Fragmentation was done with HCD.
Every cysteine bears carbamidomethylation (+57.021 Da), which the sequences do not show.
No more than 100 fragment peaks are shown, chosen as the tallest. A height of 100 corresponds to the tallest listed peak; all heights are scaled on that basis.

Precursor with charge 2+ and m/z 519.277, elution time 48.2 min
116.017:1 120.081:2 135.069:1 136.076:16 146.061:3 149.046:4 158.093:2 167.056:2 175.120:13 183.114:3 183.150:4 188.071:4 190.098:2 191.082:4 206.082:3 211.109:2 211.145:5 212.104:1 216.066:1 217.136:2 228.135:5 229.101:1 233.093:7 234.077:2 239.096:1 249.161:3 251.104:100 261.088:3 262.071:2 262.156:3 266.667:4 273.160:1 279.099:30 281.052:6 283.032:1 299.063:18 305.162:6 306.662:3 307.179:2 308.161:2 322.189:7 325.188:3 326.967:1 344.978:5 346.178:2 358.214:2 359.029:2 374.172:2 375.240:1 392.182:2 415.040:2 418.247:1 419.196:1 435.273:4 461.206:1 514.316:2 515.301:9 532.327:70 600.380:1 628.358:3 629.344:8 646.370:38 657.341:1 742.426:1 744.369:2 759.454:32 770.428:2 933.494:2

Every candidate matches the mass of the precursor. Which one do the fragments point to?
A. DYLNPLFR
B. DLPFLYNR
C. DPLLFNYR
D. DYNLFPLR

A, that is, DYLNPLFR. Ion types: b and y; matched: 9 for A, 1 for B, 1 for C and 5 for D.

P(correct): 99%
Annotated peaks:
immonium F: 120.081
immonium Y: 136.076
y1-NH3: 158.093
y1: 175.120
internal PL-CO: 183.150
internal PL: 211.145
internal NP: 212.104
internal LN: 228.135
a2: 251.104
b2-H2O: 261.088
y4²⁺: 266.667
b2: 279.099
y2-NH3: 305.162
y2: 322.189
internal LNP: 325.188
internal PLF: 358.214
b3-H2O: 374.172
b3: 392.182
y3-NH3: 418.247
y3: 435.273
y4-H2O: 514.316
y4-NH3: 515.301
y4: 532.327
y5-NH3: 629.344
y5: 646.370
y6-NH3: 742.426
y6: 759.454